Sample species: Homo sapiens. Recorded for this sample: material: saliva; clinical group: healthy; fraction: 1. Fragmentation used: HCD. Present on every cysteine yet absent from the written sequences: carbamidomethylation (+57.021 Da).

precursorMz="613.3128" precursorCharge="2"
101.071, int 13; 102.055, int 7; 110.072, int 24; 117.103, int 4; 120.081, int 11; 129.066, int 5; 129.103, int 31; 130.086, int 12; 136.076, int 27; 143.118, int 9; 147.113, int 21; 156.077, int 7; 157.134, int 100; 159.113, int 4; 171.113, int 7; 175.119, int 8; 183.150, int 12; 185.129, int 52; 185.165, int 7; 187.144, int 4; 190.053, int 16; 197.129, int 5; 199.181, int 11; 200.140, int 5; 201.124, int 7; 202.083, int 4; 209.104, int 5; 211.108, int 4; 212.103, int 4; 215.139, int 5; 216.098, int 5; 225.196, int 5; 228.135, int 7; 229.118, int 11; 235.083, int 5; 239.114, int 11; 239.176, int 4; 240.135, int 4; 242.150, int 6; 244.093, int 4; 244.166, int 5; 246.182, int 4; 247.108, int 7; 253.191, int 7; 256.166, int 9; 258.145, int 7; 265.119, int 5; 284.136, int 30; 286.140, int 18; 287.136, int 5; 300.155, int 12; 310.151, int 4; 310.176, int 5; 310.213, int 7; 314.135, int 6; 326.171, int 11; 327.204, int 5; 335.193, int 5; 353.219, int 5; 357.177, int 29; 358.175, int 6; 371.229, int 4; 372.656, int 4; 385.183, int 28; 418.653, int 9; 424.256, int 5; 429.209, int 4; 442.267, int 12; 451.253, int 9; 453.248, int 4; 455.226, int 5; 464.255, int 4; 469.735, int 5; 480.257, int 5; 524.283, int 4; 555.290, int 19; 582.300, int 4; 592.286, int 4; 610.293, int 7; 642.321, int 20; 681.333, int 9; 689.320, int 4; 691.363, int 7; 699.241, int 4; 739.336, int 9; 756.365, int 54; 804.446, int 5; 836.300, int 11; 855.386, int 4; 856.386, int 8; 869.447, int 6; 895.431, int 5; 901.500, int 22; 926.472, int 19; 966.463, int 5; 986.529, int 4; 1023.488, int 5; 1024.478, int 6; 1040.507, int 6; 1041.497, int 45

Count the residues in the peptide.
A total of 13 residues.

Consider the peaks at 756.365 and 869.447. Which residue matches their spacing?
Delta = 113.082; match: leucine or isoleucine (L/I) (residue mass 113.084).

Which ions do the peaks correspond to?
284.14 [y3 +HAG]; 385.18 [y4 +T]; 555.29 [y6 +GI]; 642.32 [y7 +S]; 756.37 [y8 +N]; 869.45 [y9 +I]; 926.47 [y10 +G]; 1041.50 [y11 +D]; 185.13 [b2 +AL]; 300.16 [b3 +D]; 357.18 [b4 +G]; 129.07 [y2-H2O]; 480.26 [y5-H2O]; 739.34 [y8-NH3]; 455.23 [y10-NH3²⁺]; 1023.49 [y11-H2O]; 1024.48 [y11-NH3]; 157.13 [a2]; 143.12 [int(GI-CO)]; 171.11 [int(GI)]; 187.14 [int(IT-CO)]; 197.13 [int(IT-H2O)]; 200.14 [int(IN-CO)]; 201.12 [int(LD-CO)]; 202.08 [int(NS)]; 209.10 [int(HA)]; 215.14 [int(IT)]; 228.14 [int(IN)]; 229.12 [int(LD)]; 239.11 [int(TH)]; 240.14 [int(SGI-H2O)]; 258.15 [int(SGI)]; 286.14 [int(LDG)]; 310.15 [int(THA)]; 110.07 [imm. H]

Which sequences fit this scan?
ALDGINSGITHAG
Certainty: very strong
Not ruled out: none close

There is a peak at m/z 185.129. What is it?
The peak at m/z 185.129 is the ion b2, which here means the first 2 residues (AL), charge 1+.

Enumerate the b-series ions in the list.
b2, b3 and b4.